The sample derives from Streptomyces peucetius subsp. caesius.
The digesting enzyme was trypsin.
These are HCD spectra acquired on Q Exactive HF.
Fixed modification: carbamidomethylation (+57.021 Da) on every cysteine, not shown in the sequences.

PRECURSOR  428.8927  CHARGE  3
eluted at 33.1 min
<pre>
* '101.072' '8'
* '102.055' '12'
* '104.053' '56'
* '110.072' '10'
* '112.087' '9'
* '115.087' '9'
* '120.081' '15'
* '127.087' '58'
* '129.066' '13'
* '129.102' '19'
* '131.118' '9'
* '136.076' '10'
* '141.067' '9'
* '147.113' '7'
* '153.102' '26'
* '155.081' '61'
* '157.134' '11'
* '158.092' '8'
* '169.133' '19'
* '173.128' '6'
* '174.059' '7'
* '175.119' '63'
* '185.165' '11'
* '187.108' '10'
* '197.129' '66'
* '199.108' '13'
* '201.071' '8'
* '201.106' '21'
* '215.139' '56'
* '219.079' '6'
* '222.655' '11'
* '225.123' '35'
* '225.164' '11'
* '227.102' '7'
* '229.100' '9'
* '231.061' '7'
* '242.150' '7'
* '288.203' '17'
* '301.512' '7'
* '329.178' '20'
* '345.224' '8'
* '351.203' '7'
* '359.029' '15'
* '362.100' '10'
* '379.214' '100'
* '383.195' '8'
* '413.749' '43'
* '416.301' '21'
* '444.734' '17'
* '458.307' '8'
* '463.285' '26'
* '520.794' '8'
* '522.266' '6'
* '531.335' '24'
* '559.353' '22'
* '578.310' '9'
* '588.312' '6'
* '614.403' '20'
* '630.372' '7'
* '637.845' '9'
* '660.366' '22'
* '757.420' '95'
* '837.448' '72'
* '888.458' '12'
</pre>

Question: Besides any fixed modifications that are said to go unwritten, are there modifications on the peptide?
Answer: No, there is none to report.

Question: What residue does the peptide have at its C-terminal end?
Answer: Residue: arginine (R).

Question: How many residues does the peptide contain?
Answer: It has 11 residues.

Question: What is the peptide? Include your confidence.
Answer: ELGPMPEDKLR [0.99]

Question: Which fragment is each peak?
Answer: 102.06 is a1 | 104.05 is immonium M | 112.09 is immonium R-NH3 | 127.09 is int. GP-CO | 155.08 is int. GP | 158.09 is y1-NH3 | 175.12 is y1 | 199.11 is int. PE-CO | 201.11 is int. PM-CO | 215.14 is a2 | 225.12 is b2-H2O | 227.10 is int. PE | 229.10 is int. PM | 288.20 is y2 | 329.18 is y8(3+) | 379.21 is y6(2+) | 416.30 is y3 | 444.73 is y7(2+) | 578.31 is y10(2+) | 660.37 is y5 | 757.42 is y6 | 888.46 is y7